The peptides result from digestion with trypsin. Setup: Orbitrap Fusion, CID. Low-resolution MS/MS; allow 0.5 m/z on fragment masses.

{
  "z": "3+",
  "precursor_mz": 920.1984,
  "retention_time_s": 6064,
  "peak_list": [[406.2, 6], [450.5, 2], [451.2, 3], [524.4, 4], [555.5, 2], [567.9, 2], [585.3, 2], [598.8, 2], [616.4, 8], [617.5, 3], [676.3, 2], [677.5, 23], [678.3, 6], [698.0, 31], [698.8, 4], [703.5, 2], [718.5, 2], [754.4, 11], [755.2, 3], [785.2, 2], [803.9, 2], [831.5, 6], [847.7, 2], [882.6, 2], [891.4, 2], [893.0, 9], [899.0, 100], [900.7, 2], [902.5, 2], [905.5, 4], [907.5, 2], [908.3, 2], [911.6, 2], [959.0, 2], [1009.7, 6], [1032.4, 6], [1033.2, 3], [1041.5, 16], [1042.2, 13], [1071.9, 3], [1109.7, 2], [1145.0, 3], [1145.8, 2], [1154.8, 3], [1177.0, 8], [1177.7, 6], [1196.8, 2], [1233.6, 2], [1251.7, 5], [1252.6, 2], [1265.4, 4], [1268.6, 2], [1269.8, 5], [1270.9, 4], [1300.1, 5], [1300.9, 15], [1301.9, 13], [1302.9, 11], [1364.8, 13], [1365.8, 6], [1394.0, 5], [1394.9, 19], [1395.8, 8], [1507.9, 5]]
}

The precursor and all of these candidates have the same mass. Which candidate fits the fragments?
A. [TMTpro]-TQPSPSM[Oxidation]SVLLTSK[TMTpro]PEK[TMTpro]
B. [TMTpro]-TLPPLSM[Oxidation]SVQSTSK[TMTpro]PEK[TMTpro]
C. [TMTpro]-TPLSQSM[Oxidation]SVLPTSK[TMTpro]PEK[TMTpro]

C: [TMTpro]-TPLSQSM[Oxidation]SVLPTSK[TMTpro]PEK[TMTpro]. b and y ions matched in the spectrum: 12 for A, 12 for B and 22 for C.

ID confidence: almost certain
Marked peaks: 451.2 is y1 +K[TMTpro], 677.5 is y3 +PE, 1109.7 is y4 +K[TMTpro], 1196.8 is y5 +S, 1394.9 is y7 +PT, 698.0 is y7++, 1507.9 is y8 +L, 754.4 is y8++, 406.2 is b1 +[TMTpro]-T, 616.4 is b3 +PL, 703.5 is b4 +S, 831.5 is b5 +Q, 1251.7 is b9, 1364.8 is b10 +L, 1041.5 is b14++, 1154.8 is b16++ +PE, 567.9 is b8-H2O++, 1233.6 is b9-H2O, 678.3 is y3 M+1, 1252.6 is b9 M+1, 1365.8 is b10 M+1, 1395.8 is y7 M+1